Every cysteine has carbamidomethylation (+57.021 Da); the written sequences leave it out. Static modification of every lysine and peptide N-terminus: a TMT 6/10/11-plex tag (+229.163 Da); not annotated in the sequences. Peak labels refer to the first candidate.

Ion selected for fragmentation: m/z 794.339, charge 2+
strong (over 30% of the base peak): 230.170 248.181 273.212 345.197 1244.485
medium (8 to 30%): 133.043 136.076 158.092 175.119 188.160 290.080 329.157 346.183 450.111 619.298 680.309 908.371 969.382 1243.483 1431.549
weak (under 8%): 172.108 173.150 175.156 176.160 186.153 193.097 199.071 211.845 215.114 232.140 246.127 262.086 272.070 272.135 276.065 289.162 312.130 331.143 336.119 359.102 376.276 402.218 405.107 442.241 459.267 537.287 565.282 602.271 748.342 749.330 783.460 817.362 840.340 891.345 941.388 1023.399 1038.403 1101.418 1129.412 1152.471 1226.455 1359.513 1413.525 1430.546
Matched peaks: y1+ at 175.119 | y2+ at 232.140 | y3+ at 289.162 | y4+ at 346.183 | y5+ at 459.267 | y6+ at 619.298 | y7+ at 748.342 | y8+ at 908.371 | y9+ at 1023.399 | y11+ at 1243.483 | b1+ at 345.197 | b2+ at 402.218 | b3+ at 565.282 | b4+ at 680.309 | b5+ at 840.340 | b6+ at 969.382 | b7+ at 1129.412 | y1-NH3+ at 158.092 | y2-NH3+ at 215.114 | y3-NH3+ at 272.135 | y4-NH3+ at 329.157 | y5-NH3+ at 442.241 | y6-NH3+ at 602.271 | y8-NH3+ at 891.345 | y11-NH3+ at 1226.455 | a3+ at 537.287 | a6+ at 941.388 | a7+ at 1101.418 | int. CE-CO at 262.086 | int. CE-H2O at 272.070 | int. DC at 276.065 | int. CE at 290.080 | int. CLG at 331.143 | int. GYD at 336.119 | int. DCE at 405.107 | int. CEC at 450.111 | immonium C(cam) at 133.043 | immonium Y at 136.076 | intact tag at 230.170 | y11+ isotope at 1244.485
Peptide matches:
* N[Deamidated]GYDCECLGGGR [very strong]
Formula: C60[13C]4H99N18[15N]O24S2 | Monoisotopic mass: 1586.6656 Da | Intensity explained: 71% | Protein match: 14 kDa phosphohistidine phosphatase (Phpt1, Q9DAK9) | Residues: 66-77 | Species: Mus musculus | Observed mass: 1586.663 Da | Order not shown by the fragments: none

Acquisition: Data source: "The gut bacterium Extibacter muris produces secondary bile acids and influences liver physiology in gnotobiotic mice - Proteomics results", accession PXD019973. Sampled organism(s): Mus musculus. Recorded for this sample: material: liver. Protease used: trypsin. Mass spectrometer used: Q Exactive HF.